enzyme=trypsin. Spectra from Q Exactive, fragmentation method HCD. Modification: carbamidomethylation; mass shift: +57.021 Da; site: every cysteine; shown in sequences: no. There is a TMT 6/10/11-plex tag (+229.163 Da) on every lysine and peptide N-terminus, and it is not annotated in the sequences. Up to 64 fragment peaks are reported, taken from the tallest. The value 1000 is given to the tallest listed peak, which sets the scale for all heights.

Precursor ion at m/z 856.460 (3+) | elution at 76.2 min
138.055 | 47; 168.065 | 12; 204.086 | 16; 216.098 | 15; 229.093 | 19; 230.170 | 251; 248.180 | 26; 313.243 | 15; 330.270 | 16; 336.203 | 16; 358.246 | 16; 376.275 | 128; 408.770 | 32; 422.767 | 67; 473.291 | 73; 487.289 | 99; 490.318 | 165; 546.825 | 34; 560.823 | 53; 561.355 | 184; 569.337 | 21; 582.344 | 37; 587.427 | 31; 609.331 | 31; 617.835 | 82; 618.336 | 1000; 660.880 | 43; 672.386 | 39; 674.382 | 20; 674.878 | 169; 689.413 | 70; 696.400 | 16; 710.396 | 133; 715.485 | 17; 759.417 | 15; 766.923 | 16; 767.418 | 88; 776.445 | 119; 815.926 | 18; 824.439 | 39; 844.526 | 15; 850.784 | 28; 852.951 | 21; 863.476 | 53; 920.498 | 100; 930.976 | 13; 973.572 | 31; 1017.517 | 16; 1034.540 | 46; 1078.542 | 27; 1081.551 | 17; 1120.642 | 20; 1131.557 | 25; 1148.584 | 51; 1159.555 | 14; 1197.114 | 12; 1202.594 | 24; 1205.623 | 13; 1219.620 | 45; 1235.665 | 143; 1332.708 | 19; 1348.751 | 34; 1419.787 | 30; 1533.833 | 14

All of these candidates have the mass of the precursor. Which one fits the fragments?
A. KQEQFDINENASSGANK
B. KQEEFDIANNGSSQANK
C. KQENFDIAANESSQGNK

B. Matched b and y ions per candidate: 12 for A, 30 for B and 7 for C.

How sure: secure
Fragment annotation: int SQ = 216.098, int NN = 229.093, intact tag = 230.170, b2 2+ = 358.246, y1 = 376.275, b3 2+ = 422.767, y2-NH3 = 473.291, b4 2+ = 487.289, y2 = 490.318, b5 2+ = 560.823, y3 = 561.355, b1 = 587.427, b6-H2O 2+ = 609.331, b6 2+ = 618.336, y4-NH3 = 672.386, b7 2+ = 674.878, y4 = 689.413, b8 2+ = 710.396, b2 = 715.485, y5-NH3 = 759.417, b9 2+ = 767.418, y5 = 776.445, b10-NH3 2+ = 815.926, b10 2+ = 824.439, b3 = 844.526, prec-NH3 3+ = 850.784, b11 2+ = 852.951, y6 = 863.476, y7 = 920.498, b13-H2O 2+ = 930.976, b4 = 973.572, y8-NH3 = 1017.517, y8 = 1034.540, b5 = 1120.642, y9-NH3 = 1131.557, y9 = 1148.584, y10-NH3 = 1202.594, y10 = 1219.620, b6 = 1235.665, y11 = 1332.708, b7 = 1348.751, b8 = 1419.787, b9 = 1533.833